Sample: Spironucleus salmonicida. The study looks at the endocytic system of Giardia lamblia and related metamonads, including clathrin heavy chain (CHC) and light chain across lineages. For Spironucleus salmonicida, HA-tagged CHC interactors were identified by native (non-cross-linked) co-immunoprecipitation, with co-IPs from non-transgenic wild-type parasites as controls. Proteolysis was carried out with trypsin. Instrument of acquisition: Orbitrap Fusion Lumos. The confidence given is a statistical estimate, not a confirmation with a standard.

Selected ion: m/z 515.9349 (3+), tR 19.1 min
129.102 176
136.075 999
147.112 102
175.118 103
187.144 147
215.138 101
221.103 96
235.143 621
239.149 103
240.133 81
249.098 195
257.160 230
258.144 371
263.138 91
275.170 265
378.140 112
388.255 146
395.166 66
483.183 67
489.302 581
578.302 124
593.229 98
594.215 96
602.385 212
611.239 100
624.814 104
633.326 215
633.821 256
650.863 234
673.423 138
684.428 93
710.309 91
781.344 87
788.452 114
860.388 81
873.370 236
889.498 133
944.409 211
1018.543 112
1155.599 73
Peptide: YVQHETDALTIQK
Estimated confidence: 99%
Mods: none; Intensity explained: 78%; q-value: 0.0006; Protein: Cleavage and polyadenylation specificity factor, 73 kDa subunit (SS50377_14266, V6LM22); Neutral mass: 1544.783 Da; Order taken from the database: Y1-V2
Fragment assignments: 129.102 is y1-H2O | 136.075 is immonium Y | 147.112 is y1 | 187.144 is int LT-CO | 215.138 is int LT | 235.143 is a2 | 257.160 is y2-H2O | 258.144 is y2-NH3 | 263.138 is b2 | 275.170 is y2 | 388.255 is y3 | 395.166 is int QHE | 483.183 is int HETD | 489.302 is y4 | 578.302 is y10++ | 602.385 is y5 | 633.326 is y11-H2O++ | 633.821 is y11-NH3++ | 673.423 is y6 | 788.452 is y7 | 873.370 is b7 | 889.498 is y8 | 944.409 is b8 | 1018.543 is y9 | 1155.599 is y10